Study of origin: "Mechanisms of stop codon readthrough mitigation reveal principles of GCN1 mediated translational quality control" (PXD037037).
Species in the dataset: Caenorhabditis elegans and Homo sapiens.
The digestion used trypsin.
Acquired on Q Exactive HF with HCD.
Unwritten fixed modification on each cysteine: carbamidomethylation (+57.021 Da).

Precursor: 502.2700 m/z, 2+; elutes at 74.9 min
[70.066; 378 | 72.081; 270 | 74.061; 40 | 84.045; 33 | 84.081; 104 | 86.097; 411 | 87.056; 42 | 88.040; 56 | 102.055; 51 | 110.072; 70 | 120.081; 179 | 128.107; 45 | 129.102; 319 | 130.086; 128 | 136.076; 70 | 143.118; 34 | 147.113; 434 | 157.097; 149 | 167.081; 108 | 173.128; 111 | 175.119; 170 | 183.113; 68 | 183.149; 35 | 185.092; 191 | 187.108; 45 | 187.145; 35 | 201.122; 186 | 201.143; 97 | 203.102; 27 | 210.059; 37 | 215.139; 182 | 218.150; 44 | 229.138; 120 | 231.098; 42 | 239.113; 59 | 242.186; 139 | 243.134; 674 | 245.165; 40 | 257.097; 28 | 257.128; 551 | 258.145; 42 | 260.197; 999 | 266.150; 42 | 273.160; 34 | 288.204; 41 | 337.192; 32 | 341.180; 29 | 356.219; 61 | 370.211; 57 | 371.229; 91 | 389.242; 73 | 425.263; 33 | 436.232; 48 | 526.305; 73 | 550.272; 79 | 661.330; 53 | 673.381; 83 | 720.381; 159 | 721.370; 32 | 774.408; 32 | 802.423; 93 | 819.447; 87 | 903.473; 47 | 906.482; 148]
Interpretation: PSVGINGFGR (99%)
PTMs: none | Theoretical neutral mass: 1002.5247 Da | Error: +0.8 ppm | Bonds covered: 7 of 9 | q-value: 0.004 | Precursor neutral mass: 1002.525 Da | Order not fixed by the main ion series: G7-G9
Matched peaks: 70.07 immonium P, 72.08 immonium V, 86.10 immonium L/I, 87.06 immonium N, 120.08 immonium F, 157.10 a2+, 167.08 b2-H2O+, 175.12 y1+, 185.09 b2+, 266.15 b3-H2O+, 341.18 b4+, 436.23 y4+, 550.27 y5+, 720.38 y7+, 802.42 y8-NH3+, 819.45 y8+, 906.48 y9+